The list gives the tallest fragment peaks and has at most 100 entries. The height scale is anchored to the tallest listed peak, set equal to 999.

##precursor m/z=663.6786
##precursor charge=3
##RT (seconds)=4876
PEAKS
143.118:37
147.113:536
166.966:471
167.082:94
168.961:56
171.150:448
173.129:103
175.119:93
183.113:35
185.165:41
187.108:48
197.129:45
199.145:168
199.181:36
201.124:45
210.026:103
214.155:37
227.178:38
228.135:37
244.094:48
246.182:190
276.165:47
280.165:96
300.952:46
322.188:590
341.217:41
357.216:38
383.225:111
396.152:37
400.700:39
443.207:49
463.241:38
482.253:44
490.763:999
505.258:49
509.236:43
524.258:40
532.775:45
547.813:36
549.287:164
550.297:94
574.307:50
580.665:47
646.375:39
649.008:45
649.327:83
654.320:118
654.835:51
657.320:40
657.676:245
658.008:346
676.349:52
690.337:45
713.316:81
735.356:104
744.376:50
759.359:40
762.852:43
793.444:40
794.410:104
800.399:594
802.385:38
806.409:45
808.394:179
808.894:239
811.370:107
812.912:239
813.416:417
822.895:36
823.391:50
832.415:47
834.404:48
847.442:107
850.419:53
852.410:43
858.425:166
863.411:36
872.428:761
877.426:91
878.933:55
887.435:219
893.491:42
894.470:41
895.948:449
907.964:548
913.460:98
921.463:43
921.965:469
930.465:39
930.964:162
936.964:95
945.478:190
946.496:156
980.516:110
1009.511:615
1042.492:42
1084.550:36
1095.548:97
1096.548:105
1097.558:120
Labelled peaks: y1+ = 147.113, a2+ = 171.150, b2+ = 199.145, internal QV = 228.135, y2+ = 246.182, y3-NH3+ = 357.216, y8-NH3++ = 482.253, y8++ = 490.763, b8++ = 505.258, b5+ = 646.375, b11-NH3++ = 657.320, prec-H2O+++ = 657.676, prec-NH3+++ = 658.008, b12-NH3++ = 735.356, b6+ = 793.444, b13++ = 808.394, b13++ 13C = 808.894, b14-H2O++ = 863.411, b14++ = 872.428, y14-NH3++ = 887.435, y7+ = 893.491, y14++ = 895.948, b15-NH3++ = 913.460, b15++ = 921.965, y15-NH3++ = 936.964, y15++ = 945.478, y8+ = 980.516, b8+ = 1009.511, y9+ = 1095.548, b9+ = 1096.548, b9+ 13C = 1097.558
Rank 1: VVYRQFTDSSFREQVK
Certainty: 99%
Other possibilities: none found
Mods: none; Precursor mass error: +1.2 ppm; Share of listed intensity explained: 51%; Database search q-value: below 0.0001; Measured neutral mass: 1988.014 Da

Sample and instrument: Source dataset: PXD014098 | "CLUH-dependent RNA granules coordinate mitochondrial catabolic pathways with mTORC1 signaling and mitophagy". The specimen is from Mus musculus. The sample: material: primary hepatocytes; genotype: liver-specific Cluh knockout. Protein digestion was performed with trypsin. Precursors were fragmented using HCD; instrument: Q Exactive.